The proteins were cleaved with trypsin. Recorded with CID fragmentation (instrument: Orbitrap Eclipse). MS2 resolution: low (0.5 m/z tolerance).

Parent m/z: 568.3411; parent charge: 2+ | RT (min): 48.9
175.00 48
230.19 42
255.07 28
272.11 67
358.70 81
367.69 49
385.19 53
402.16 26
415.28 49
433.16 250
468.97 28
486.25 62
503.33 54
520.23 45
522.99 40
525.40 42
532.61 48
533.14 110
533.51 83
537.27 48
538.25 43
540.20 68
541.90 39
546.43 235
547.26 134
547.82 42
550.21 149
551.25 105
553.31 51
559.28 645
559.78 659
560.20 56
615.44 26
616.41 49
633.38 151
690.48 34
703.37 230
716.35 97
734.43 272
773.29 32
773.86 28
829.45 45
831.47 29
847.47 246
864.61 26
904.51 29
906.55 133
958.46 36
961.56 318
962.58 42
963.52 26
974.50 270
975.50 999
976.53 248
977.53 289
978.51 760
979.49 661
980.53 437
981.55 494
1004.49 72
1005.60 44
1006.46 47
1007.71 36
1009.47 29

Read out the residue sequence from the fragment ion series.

With a charge of 2+, the precursor at m/z 568.3411 amounts to 1134.668 Da as a neutral molecule.

y ladder, read from the C-terminal end, beginning with water plus a proton (19.018):
y1 175.00: +155.98 = R
y3 402.16: +227.16 = a gap that may be A + R, or L/I + N, or Q + V (this step gives no order)
y? 703.37: +301.21 = a gap that may be D + W (this step gives no order)
Last y ion to whole peptide (MH+): 432.30 = Q with the terminal +304.21

Beginning at a proton (1.007), read the b ions from the N-terminus:
b1 433.16: +432.15 = Q with the terminal +304.21
b2 520.23: +87.07 = S
b3 633.38: +113.15 = L/I
b4 734.43: +101.05 = T
b5 847.47: +113.04 = L/I
b6 961.56: +114.09 = N
Mass difference, last b ion to MH+ minus H2O: 156.10 = R

The peptide comes out as [TMTpro]-QSLTLNR, calculated mass 1134.668 Da. The ladders do not distinguish L from I.

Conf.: 99%
Fragment assignments:
- y1, 175.00
- y2-NH3, 272.11
- y3-NH3, 385.19
- y3, 402.16
- b1, 433.16
- y4-NH3, 486.25
- b2, 520.23
- p-H2O 2+, 559.78
- b3-H2O, 615.44
- b3, 633.38
- y6, 703.37
- b4-H2O, 716.35
- b4, 734.43
- b5-H2O, 829.45
- b5, 847.47
- b6, 961.56
- b6 isotope, 962.58